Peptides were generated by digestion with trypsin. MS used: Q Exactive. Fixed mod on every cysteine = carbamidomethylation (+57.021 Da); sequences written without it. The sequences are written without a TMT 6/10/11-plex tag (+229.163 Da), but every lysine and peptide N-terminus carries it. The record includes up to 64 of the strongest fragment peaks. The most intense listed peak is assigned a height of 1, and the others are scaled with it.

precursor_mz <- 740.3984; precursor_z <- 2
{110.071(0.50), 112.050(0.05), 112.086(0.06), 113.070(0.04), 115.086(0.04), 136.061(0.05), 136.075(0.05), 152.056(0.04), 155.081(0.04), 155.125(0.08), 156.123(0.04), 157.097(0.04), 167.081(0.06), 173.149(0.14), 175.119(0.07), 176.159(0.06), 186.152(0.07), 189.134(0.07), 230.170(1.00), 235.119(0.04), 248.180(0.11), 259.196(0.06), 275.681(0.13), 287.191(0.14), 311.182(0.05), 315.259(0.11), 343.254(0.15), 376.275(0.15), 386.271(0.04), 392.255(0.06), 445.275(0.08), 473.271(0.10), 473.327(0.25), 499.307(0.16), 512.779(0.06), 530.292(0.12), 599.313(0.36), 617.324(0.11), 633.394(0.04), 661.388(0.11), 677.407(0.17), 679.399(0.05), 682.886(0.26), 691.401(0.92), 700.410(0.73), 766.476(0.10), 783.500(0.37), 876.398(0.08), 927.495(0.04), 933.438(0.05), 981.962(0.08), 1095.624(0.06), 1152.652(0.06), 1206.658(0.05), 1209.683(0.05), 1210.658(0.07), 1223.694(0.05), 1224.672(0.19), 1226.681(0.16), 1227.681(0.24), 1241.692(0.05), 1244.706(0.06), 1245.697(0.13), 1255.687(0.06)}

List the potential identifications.
GWGS[+79.9663]PGRPK
Estimated probability: 99%

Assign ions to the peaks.
- 112.086: imm R-NH3
- 230.170: cleaved tag
- 259.196: a1
- 287.191: b1
- 311.182: internal PGR
- 376.275: y1
- 392.255: y5++
- 445.275: a2
- 473.271: b2
- 473.327: y2
- 530.292: b3
- 599.313: b4-H3PO4
- 691.401: parent-H3PO4++
- 766.476: y5-NH3
- 783.500: y5
- 1095.624: y8-H3PO4

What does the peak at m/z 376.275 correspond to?
m/z 376.275 corresponds to y1, i.e. the last residue (K), charge 1+.

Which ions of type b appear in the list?
b1, b2 and b3.